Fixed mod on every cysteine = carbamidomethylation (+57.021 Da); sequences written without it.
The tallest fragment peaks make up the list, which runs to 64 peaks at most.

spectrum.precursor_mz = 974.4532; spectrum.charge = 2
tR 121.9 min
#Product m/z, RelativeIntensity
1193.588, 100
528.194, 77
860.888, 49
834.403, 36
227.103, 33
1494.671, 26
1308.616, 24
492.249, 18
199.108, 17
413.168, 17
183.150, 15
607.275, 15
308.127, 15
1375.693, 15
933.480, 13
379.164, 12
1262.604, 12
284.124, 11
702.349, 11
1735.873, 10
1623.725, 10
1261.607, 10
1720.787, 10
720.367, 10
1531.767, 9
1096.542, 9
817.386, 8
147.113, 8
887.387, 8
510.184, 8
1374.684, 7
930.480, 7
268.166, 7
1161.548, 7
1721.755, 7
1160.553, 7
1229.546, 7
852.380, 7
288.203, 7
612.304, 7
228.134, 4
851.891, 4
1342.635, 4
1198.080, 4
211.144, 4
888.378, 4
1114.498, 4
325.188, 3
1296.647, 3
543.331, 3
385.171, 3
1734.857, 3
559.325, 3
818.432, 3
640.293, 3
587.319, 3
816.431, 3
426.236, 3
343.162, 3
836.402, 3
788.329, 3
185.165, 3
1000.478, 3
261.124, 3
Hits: unknown

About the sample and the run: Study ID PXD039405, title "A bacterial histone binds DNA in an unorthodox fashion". Recorded for this sample: organism: Bdellovibrio bacteriovorus; material: cells; extract: whole cell extract; method: Q Exactive, HCD, 120 min gradient. Cleaved with trypsin. The spectra were recorded with HCD fragmentation.